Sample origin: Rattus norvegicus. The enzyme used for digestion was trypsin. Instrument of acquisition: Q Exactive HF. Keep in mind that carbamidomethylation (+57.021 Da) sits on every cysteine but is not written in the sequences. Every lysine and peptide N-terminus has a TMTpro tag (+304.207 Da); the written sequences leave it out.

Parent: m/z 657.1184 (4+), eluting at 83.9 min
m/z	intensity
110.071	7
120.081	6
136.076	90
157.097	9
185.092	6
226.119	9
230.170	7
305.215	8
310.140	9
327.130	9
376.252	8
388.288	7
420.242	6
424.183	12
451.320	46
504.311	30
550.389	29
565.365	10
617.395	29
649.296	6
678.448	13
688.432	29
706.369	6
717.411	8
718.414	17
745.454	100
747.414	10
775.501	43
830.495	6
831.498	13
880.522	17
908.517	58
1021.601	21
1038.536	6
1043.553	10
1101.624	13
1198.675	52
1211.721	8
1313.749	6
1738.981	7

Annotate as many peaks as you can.
m/z 136.076: immonium Y
m/z 157.097: int(GV)
m/z 185.092: int(SP)
m/z 226.119: int(PQ)
m/z 305.215: whole tag
m/z 310.140: int(PPD)
m/z 327.130: int(PDN)
m/z 376.252: b1
m/z 424.183: int(PPDN)
m/z 451.320: y1
m/z 504.311: b2
m/z 550.389: y2
m/z 617.395: b3
m/z 649.296: int(PPDNPQ)
m/z 678.448: y3
m/z 688.432: b4
m/z 745.454: b5
m/z 775.501: y4
m/z 880.522: a6
m/z 908.517: b6
m/z 1021.601: b7
m/z 1101.624: y7
m/z 1198.675: y8

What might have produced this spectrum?
AQIAGYLYGVSPPDNPQVK
Assignment confidence: very strong
Competing matches: none close

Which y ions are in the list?
y1, y2, y3, y4, y7 and y8.